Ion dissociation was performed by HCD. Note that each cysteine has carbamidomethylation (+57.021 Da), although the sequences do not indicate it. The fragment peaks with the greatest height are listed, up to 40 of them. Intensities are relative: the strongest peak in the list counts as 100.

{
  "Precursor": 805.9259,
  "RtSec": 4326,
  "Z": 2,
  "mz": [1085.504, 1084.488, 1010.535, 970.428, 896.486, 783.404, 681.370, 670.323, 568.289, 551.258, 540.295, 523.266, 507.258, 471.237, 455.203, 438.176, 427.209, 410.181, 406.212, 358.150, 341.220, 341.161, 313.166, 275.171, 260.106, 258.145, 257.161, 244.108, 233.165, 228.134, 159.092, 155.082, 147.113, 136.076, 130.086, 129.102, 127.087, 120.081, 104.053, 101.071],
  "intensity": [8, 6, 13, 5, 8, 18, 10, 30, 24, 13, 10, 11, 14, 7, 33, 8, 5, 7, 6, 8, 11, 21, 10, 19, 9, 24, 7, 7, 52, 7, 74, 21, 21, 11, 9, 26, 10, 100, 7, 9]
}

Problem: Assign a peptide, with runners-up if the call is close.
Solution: FLPGWNLIYTMQK
ID confidence: high

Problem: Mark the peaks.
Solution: 101.071 is immonium Q | 104.053 is immonium M | 120.081 is immonium F | 127.087 is PG-CO internal | 129.102 is y1-H2O | 130.086 is y1-NH3 | 136.076 is immonium Y | 147.113 is y1 | 155.082 is PG internal | 159.092 is immonium W | 228.134 is NL internal | 233.165 is a2 | 244.108 is GW internal | 257.161 is y2-H2O | 258.145 is y2-NH3 | 260.106 is MQ internal | 275.171 is y2 | 341.161 is PGW internal | 341.220 is NLI internal | 358.150 is GWN internal | 406.212 is y3 | 455.203 is PGWN internal | 471.237 is GWNL internal | 507.258 is y4 | 568.289 is PGWNL internal | 670.323 is y5 | 681.370 is PGWNLI internal | 783.404 is y6 | 896.486 is y7 | 1010.535 is y8

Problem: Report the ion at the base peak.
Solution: That peak, m/z 120.081, is immonium F: the immonium ion of phenylalanine.

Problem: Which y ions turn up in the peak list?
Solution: y1, y2, y3, y4, y5, y6, y7 and y8.